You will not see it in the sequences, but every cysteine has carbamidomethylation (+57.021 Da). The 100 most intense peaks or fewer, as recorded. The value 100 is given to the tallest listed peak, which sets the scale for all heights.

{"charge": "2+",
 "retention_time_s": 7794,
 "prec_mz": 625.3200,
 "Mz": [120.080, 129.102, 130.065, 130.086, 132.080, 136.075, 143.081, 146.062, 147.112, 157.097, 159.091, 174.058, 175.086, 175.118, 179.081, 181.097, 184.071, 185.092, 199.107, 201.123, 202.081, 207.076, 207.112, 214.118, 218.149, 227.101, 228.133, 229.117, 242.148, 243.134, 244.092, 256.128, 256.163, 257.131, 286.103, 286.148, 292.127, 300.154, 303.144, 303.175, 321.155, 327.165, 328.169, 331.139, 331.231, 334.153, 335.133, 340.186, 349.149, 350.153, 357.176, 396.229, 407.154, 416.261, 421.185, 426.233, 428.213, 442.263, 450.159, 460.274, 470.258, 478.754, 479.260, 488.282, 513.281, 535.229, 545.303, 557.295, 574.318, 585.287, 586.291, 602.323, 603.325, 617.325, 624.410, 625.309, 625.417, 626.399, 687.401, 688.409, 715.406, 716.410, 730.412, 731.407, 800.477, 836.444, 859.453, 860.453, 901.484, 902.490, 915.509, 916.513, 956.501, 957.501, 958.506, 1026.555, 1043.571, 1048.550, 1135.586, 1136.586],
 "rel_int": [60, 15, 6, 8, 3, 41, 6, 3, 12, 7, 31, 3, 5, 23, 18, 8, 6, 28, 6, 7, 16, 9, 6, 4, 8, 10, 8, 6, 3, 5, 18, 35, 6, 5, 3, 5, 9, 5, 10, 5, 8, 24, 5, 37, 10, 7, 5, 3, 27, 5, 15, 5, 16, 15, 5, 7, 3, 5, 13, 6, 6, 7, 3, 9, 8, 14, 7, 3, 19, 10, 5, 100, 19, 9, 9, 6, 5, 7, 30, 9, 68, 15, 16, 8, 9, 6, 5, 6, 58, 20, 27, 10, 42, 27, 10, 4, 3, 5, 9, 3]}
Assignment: (carb)-ASFWLGELQR (99%)
PTMs: carbamylation on the N-terminus
Error: +0.3 ppm
Share of listed intensity explained: 44%
Backbone bonds with an ion: 9 of 9
Organism: Homo sapiens
Residues the ladder does not order: none
Peak identities:
120.080: imm(F)
159.091: imm(W)
175.118: y1
184.071: b2-H2O
202.081: b2
242.148: LQ internal
243.134: EL internal
286.148: y2-NH3
300.154: LGE internal
303.175: y2
321.155: a3
331.139: b3-H2O
334.153: FW internal
349.149: b3
350.153: b3 iso1
416.261: y3
421.185: SFW internal
428.213: GELQ internal
535.229: b4
545.303: y4
602.323: y5
603.325: y5 iso1
715.406: y6
716.410: y6 iso1
901.484: y7
902.490: y7 iso1
1048.550: y8
1135.586: y9
1136.586: y9 iso1

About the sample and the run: Species of origin: Homo sapiens. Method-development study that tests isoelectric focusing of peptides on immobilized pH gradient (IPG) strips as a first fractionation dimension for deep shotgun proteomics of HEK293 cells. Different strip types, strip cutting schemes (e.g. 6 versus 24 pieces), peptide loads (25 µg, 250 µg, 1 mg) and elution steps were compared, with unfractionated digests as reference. The sample: run type: fraction series; strain: HEK293; material: cells; dose: 1 mg peptide; fraction: 01. The proteins were cleaved with trypsin. Tandem mass spectra were obtained by HCD.